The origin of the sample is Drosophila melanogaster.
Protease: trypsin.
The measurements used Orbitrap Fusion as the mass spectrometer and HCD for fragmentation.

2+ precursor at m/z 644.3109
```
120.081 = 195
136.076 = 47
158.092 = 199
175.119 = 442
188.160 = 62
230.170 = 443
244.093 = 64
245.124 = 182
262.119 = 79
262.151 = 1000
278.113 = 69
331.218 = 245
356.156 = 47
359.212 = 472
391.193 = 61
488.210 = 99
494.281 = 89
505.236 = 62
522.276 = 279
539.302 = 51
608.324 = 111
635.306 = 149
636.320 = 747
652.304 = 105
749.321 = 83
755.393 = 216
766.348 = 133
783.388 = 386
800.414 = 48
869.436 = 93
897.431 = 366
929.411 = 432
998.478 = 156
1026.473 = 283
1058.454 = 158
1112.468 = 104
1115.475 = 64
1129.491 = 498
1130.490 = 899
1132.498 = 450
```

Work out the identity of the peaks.
262.151 y2 | 636.320 b3 | 359.212 b1 | 230.170 cleaved tag | 175.119 y1 | 929.411 y7 | 783.388 b4 | 897.431 b5 | 1026.473 b6 | 522.276 b2 | 331.218 a1 | 755.393 a4 | 158.092 y1-NH3 | 120.081 Imm-F | 245.124 y2-NH3 | 998.478 a6 | 635.306 parent-H2O++ | 766.348 y6 | 608.324 a3 | 652.304 y5 | 488.210 y4-NH3 | 869.436 a5 | 494.281 a2 | 749.321 y6-NH3 | 262.119 int(NF) | 278.113 int(YN) | 244.093 int(NE) | 505.236 y4 | 391.193 y3 | 136.076 Imm-Y

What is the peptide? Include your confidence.
[+229.1629]-EYNFNESR
Estimated confidence: confident
Close rivals: none

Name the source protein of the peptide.
Glutathione S transferase O3 (GstO3, Q9VSL2), residues 189 to 196.

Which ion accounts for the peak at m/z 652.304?
The peak at m/z 652.304 is the ion y5, which here means the last 5 residues (FNESR), charge 1+.

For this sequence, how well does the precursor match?
Error -1.7 ppm vs. calculated m/z 644.3120.